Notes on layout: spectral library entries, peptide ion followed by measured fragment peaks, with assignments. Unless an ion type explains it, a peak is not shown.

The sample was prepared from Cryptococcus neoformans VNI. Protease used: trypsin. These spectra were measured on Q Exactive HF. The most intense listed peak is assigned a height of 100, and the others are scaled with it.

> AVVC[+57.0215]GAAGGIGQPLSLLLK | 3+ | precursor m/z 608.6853
70.07 12 Imm-P
72.08 14 Imm-V
84.04 7 Imm-Q-NH3
86.10 100 Imm-L/I
101.07 13 Imm-Q
129.07 5 internal-GA
129.10 3 y1-H2O
130.09 2 y1-NH3
143.12 15 a2
147.11 5 y1
171.11 20 b2
186.09 28 internal-GQ
201.12 2 internal-LS
260.11 2 internal-VC[+57.0215]
260.20 2 y2
270.18 4 b3
289.10 4 internal-C[+57.0215]GA
298.18 2 internal-PLS
299.17 4 internal-IGQ
360.13 2 internal-C[+57.0215]GAA
373.28 3 y3
392.27 16 y7^2
411.26 3 internal-PLSL
430.21 2 b4
447.29 2 y8-H2O^2
486.36 3 y4
524.34 6 internal-PLSLL
558.27 7 b6
573.40 5 y5
629.31 5 b7
686.33 2 b8
686.48 3 y6
725.34 2 b9-H2O
743.35 15 b9
783.53 31 y7
Confidence: 99%

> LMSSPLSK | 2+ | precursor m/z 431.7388
60.05 1 Imm-S
70.07 15 Imm-P
84.08 4 Imm-K-NH3
86.10 100 Imm-L/I
104.05 5 Imm-M
129.10 7 y1-H2O
130.09 2 y1-NH3
147.11 5 y1
173.13 1 internal-LS-CO
183.15 1 internal-PL-CO
201.12 1 internal-LS
211.14 2 internal-PL
216.13 1 y2-H2O
217.14 86 a2
219.08 1 internal-MS
234.15 8 y2
245.13 21 b2
254.11 1 internal-SSP-H2O
272.12 1 internal-SSP
298.18 2 internal-SPL
332.16 2 b3
385.21 3 internal-SSPL
422.73 3 parent-H2O^2
426.27 1 y4-H2O
444.28 14 y4
531.31 5 y5
600.34 3 y6-H2O
618.35 69 y6
731.38 3 y7-H2O
749.39 16 y7
Confidence: 99%